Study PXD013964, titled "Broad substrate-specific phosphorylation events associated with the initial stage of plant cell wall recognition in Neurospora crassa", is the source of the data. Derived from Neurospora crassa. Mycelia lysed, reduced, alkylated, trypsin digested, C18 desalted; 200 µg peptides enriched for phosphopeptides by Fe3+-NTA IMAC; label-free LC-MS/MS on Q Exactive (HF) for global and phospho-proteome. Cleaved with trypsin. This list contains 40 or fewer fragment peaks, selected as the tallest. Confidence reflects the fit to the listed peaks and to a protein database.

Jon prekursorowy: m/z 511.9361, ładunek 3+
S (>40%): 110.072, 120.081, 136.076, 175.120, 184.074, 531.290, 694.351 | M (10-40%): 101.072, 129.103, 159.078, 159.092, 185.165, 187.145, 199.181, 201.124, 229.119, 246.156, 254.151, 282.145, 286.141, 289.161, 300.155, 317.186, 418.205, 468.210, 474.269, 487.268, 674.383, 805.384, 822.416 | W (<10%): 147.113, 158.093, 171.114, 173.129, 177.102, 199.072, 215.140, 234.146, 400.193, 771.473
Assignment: EAVADLLQYLENR
ID confidence: secure
Modified residues: none
Chemical formula: C67H108N18O23
Calculated mass: 1532.7835 Da
From protein: Vacuolar protein 8 (vac8, Q7RXW1)
Residues whose order the peaks leave open: E1-V3, A4-L7
Fragment annotation: 175.120 = y1 | 289.161 = y2 | 418.205 = y3 | 531.290 = y4 | 694.351 = y5 | 822.416 = y6 | 300.155 = b3 | 158.093 = y1-NH3 | 400.193 = y3-H2O | 805.384 = y6-NH3 | 282.145 = b3-H2O | 468.210 = b5-H2O | 286.141 = int. VAD | 101.072 = imm. Q | 136.076 = imm. Y